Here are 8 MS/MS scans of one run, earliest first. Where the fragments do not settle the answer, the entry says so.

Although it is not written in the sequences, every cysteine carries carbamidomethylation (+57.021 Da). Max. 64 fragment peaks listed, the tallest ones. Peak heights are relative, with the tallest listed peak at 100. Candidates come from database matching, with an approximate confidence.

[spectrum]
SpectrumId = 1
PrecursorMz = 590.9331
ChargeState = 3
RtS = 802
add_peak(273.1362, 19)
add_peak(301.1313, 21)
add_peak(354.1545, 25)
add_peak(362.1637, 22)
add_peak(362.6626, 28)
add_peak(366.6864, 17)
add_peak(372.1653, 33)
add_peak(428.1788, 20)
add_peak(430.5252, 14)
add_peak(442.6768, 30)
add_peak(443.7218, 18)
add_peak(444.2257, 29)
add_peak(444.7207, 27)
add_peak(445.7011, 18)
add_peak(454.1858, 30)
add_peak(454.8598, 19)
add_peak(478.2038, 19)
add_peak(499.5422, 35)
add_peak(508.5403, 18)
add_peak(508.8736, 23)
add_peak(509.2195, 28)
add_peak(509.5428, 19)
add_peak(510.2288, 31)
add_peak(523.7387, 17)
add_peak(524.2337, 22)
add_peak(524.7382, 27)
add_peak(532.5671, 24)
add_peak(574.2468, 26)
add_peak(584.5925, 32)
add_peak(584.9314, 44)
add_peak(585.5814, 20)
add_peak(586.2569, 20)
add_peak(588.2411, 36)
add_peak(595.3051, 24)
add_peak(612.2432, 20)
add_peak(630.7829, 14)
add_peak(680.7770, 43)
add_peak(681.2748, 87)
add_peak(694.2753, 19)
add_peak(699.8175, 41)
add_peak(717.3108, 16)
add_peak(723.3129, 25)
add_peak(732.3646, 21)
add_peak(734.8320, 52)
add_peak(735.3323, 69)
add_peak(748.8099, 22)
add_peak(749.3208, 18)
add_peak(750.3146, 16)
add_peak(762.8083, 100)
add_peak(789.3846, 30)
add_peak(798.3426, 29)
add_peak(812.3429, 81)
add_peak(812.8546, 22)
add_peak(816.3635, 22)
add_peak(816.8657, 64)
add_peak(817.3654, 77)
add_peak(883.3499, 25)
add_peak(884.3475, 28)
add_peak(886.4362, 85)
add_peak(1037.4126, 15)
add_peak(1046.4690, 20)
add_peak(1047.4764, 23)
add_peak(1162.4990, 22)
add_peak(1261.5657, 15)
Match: unidentified

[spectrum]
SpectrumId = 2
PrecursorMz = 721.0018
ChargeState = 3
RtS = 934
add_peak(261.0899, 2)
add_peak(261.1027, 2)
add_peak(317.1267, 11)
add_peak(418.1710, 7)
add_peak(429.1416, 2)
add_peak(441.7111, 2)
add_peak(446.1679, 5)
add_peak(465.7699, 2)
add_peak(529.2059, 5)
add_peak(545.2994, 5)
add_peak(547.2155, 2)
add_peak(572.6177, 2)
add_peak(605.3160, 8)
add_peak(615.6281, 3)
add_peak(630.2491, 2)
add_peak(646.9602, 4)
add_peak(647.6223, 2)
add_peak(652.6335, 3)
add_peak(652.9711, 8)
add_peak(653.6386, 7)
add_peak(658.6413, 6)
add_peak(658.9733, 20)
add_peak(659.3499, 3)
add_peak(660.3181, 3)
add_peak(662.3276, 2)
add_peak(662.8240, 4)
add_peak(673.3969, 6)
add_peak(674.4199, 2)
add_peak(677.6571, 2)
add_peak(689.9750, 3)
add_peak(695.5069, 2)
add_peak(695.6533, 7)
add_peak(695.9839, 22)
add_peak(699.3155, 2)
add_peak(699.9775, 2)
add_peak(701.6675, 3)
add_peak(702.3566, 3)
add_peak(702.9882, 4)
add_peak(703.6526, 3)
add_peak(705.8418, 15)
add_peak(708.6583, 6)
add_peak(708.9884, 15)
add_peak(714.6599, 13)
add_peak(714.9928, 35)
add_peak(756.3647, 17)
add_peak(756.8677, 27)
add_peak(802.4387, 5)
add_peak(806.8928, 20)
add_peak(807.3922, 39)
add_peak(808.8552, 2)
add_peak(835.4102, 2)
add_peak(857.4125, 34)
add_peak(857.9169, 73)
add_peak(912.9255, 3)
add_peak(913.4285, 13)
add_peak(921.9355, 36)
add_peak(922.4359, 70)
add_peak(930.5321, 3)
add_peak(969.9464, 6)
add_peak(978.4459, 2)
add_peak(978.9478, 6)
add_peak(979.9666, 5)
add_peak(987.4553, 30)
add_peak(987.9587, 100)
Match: none found
A peptide near this m/z would explain some peaks: GQMETTTSDYDKEKLQER, charge 3, m/z 720.33; its peaks: b3 317.1267, b4 446.1679, b5 547.2155, y5 673.3969, y6 802.4387, y7 930.5321

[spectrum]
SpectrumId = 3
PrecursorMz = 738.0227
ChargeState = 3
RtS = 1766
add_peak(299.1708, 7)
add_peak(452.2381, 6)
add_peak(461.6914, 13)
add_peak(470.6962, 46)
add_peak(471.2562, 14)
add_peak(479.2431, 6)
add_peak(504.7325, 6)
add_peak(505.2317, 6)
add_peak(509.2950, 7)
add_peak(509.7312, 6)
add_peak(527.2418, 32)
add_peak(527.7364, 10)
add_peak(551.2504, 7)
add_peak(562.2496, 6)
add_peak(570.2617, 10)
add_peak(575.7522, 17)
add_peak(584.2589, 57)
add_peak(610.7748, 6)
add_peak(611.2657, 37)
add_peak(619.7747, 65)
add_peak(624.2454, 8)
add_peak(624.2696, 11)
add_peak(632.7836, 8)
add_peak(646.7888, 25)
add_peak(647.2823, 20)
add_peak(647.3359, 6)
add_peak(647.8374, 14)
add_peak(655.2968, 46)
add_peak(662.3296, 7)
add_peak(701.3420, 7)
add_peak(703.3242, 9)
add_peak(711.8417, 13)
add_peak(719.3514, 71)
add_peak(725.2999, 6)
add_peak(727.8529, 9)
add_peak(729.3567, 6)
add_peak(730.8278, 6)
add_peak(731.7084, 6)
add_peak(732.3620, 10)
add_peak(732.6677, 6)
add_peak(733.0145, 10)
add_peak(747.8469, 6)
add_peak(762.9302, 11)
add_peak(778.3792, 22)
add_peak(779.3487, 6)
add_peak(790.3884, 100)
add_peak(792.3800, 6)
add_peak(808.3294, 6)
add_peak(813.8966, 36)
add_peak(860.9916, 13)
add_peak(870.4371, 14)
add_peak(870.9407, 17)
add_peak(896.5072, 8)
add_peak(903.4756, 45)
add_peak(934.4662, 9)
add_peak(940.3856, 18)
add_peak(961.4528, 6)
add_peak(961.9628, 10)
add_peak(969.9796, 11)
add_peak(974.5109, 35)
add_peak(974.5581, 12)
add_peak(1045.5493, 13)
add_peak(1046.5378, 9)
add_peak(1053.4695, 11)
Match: no reliable match

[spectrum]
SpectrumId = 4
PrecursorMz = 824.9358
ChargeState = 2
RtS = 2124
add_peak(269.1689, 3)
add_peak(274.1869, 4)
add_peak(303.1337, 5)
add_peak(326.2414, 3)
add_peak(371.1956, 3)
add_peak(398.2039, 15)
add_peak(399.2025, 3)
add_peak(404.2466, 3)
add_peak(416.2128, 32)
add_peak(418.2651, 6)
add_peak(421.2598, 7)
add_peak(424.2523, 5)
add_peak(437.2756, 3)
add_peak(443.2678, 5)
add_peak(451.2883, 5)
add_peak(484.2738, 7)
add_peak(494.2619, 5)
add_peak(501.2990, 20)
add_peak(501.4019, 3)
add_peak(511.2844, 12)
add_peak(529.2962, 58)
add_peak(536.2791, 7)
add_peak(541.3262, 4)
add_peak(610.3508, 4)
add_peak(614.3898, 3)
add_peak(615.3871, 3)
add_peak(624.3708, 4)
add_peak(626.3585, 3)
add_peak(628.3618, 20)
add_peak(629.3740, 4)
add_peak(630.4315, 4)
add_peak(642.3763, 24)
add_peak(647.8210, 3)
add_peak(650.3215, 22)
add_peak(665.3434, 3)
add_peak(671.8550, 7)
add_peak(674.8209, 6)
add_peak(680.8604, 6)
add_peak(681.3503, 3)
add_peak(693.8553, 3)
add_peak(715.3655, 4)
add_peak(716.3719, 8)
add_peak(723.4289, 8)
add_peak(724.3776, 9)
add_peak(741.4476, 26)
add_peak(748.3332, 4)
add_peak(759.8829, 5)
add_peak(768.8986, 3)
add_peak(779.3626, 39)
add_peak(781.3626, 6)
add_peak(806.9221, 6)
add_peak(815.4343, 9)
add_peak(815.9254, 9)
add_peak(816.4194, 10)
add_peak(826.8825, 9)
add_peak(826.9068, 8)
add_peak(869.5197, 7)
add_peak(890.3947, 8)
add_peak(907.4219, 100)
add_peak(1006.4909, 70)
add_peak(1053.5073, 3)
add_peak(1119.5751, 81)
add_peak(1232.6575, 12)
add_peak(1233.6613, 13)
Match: LSSQILVQENDFVR with an M+1 precursor
Confidence: 0.90
Mods: none; Bonds covered: 11 of 13; Residues the ladder does not order: L1-S2, V13-R14
Assignments: y2 274.1869, internal-ILV 326.2414, b4-H2O 398.2039, b4 416.2128, y3 421.2598, a5 501.2990, b5-H2O 511.2844, b5 529.2962, y4 536.2791, b6-H2O 624.3708, b6 642.3763, y5 650.3215, y11-H2O++ 671.8550, y11++ 680.8604, y12-H2O++ 715.3655, b7-H2O 723.4289, y12++ 724.3776, b7 741.4476, y6 779.3626, precursor-H2O++ 815.4343, precursor-NH3++ 815.9254, y7-NH3 890.3947, y7 907.4219, y8 1006.4909, y9 1119.5751, y10 1232.6575, y10 iso1 1233.6613

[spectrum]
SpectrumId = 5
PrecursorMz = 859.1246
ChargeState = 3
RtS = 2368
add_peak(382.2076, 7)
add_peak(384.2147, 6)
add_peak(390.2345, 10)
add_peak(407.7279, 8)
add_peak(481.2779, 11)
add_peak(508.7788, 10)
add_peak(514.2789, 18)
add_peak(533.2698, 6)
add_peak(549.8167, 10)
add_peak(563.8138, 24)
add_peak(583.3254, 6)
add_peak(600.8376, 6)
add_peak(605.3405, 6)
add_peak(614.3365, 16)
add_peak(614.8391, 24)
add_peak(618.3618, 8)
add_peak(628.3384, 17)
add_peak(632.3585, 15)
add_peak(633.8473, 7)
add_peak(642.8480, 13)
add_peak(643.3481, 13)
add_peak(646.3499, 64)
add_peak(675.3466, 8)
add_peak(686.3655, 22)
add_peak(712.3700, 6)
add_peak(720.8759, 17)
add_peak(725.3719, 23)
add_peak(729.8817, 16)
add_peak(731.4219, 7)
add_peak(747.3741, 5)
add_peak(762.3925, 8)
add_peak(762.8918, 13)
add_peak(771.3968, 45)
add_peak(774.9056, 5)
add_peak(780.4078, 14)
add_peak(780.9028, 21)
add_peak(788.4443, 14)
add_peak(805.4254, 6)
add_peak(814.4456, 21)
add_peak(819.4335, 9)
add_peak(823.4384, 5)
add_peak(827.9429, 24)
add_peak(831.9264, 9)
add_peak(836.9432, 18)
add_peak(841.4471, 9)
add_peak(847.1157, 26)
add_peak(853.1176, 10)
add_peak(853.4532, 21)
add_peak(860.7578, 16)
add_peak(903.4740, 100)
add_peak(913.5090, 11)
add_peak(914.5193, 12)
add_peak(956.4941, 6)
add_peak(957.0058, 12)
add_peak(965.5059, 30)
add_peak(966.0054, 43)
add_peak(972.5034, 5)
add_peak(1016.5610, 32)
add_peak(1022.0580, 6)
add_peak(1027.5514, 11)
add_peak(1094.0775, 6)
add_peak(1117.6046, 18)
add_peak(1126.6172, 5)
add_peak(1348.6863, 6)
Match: none found

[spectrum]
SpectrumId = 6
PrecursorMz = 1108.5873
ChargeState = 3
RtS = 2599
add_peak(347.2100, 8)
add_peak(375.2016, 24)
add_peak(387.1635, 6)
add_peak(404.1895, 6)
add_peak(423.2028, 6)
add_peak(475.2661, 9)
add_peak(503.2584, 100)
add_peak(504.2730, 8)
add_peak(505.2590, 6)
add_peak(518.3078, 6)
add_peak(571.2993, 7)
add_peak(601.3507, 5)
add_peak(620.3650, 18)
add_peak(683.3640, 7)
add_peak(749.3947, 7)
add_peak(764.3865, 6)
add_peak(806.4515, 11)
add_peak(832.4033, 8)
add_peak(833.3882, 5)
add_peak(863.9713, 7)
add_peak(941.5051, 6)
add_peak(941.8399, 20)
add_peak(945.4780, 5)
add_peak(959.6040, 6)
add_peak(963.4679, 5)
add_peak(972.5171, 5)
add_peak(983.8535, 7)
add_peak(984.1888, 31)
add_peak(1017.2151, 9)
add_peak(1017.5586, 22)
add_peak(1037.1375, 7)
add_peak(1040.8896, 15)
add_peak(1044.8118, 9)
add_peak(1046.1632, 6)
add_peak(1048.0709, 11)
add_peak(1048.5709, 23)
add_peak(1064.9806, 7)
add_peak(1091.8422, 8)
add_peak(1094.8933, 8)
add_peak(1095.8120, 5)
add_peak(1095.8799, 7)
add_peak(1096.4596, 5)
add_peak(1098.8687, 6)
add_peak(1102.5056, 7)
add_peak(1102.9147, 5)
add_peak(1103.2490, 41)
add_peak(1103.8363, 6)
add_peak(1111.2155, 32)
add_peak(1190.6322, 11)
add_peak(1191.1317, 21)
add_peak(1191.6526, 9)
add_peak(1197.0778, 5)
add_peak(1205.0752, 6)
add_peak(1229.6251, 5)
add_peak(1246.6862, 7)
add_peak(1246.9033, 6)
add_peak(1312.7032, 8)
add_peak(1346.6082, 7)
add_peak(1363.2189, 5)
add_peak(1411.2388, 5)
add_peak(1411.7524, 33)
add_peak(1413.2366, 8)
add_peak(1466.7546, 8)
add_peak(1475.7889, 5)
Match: none found

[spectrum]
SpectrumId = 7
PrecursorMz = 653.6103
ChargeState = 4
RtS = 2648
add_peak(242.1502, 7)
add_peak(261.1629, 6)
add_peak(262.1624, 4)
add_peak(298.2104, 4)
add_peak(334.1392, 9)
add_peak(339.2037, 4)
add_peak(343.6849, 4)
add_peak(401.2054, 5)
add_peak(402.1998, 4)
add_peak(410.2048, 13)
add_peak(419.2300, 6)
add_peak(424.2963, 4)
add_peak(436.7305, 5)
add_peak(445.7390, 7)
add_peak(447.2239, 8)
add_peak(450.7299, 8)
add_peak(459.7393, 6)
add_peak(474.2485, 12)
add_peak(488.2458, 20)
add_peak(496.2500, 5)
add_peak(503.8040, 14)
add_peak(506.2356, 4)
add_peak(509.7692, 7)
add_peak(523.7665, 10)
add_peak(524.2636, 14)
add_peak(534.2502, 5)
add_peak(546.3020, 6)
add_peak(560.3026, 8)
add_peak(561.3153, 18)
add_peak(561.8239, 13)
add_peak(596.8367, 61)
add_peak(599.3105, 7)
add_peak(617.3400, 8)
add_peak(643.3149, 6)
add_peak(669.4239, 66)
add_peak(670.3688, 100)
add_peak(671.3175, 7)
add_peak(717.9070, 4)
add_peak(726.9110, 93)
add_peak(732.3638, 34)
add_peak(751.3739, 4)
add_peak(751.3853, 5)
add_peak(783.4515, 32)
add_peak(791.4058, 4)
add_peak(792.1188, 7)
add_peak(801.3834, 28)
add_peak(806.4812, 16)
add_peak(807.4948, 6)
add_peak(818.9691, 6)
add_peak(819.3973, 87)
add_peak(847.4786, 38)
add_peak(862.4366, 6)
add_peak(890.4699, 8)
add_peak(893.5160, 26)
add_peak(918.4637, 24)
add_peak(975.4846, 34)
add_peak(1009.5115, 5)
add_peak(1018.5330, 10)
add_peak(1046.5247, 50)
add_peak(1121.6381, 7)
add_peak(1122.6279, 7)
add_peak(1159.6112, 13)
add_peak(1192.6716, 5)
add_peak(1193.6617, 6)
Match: FRQIADSVGAILFADISHPAGLIAK with an M+1 precursor
Confidence: 0.90
Mods: none; Bonds covered: 11 of 24; Residues the ladder does not order: F1-V8, P19-K25
Assignments: internal-QI 242.1502, internal-AIL 298.2104, internal-FAD 334.1392, internal-PAGL 339.2037, internal-LFAD 447.2239, b8-NH3++ 450.7299, y10++ 503.8040, y11++ 561.3153, y12++ 596.8367, y7 669.4239, y13++ 670.3688, y14-H2O++ 717.9070, y14++ 726.9110, y15++ 783.4515, b7-NH3 801.3834, y8 806.4812, y16++ 818.9691, y17++ 847.4786, y9 893.5160, y11 1121.6381, y12 1192.6716

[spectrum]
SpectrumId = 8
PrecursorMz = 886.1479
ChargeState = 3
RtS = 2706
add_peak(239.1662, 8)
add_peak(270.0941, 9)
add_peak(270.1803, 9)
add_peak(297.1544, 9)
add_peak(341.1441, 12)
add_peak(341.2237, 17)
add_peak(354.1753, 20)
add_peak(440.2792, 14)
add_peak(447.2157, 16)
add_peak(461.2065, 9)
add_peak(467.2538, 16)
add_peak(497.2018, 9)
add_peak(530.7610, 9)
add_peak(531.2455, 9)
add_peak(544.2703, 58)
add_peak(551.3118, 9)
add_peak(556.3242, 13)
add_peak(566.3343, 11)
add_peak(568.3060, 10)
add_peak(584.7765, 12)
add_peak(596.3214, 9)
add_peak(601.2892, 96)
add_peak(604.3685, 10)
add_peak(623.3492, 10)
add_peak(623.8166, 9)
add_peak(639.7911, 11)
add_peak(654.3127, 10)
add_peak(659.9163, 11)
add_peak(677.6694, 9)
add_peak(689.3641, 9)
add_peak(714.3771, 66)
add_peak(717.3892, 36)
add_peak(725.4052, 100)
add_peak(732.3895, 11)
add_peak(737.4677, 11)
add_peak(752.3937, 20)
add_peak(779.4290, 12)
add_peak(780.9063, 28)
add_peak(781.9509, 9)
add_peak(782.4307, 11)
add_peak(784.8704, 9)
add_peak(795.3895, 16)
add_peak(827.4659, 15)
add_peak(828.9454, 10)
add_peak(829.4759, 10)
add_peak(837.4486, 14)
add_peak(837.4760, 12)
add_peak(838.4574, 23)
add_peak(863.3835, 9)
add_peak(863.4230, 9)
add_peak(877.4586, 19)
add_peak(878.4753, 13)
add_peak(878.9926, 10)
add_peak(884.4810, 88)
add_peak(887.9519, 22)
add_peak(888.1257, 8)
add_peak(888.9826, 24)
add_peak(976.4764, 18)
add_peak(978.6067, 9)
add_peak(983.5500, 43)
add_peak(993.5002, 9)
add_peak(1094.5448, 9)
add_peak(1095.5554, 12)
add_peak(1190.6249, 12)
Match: no peptide assigned

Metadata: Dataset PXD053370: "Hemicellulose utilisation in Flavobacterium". The sample material stems from Flavobacterium sp. F52. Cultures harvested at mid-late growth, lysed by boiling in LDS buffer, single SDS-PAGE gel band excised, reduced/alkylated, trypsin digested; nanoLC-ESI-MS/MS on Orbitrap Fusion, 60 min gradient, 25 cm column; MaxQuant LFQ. The proteins underwent trypsin digestion. The instrument used was Orbitrap Fusion.